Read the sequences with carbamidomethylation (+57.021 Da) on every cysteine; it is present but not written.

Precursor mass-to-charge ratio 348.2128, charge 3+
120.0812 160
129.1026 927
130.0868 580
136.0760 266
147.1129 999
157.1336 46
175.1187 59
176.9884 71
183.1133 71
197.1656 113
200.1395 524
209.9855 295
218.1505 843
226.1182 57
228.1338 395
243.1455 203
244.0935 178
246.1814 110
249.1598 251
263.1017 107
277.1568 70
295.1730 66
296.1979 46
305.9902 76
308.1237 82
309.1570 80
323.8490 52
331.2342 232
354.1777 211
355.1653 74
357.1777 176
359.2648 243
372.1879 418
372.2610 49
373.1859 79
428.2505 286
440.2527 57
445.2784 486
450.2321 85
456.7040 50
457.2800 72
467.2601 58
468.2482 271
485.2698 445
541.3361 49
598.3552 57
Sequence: KNELINIAK
Confidence: confident
Not ruled out: none
Modifications: none; Elemental formula: C46H83N13O14; Theoretical neutral mass: 1041.6182 Da; Precursor error: -1.6 ppm; Backbone bonds with an ion: 7 of 8; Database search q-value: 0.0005; Organism: Clostridioides difficile; Residues the ladder does not order: K1-N2
Peak labels:
147.1129,y1 +K
218.1505,y2 +A
331.2342,y3 +I
445.2784,y4 +N
243.1455,b2 +KN
372.1879,b3 +E
485.2698,b4 +L
598.3552,b5 +I
129.1026,y1-H2O
130.0868,y1-NH3
200.1395,y2-H2O
428.2505,y4-NH3
541.3361,y5-NH3
226.1182,b2-NH3
354.1777,b3-H2O
355.1653,b3-NH3
467.2601,b4-H2O
468.2482,b4-NH3
440.2527,b8-NH3^2
457.2800,a4
228.1338,IN internal
244.0935,NE internal
357.1777,NEL internal

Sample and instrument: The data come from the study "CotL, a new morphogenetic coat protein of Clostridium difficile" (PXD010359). The sample was taken from Clostridioides difficile 630. The study characterises CotL, a spore coat protein of Clostridioides difficile needed for assembly of the spore coat and exosporium. Shotgun proteomics of purified spores was used to identify spore proteins. Only one run, from strain 630 spores, is deposited here. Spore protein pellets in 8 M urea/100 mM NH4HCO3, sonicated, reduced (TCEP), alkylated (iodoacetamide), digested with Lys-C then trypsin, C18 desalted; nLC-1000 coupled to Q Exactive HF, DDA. The sample: strain: 630; material: spores; extract: total spore proteins, urea 8 M. The digest was prepared with trypsin. The measurements used Q Exactive HF as the mass spectrometer and HCD for fragmentation.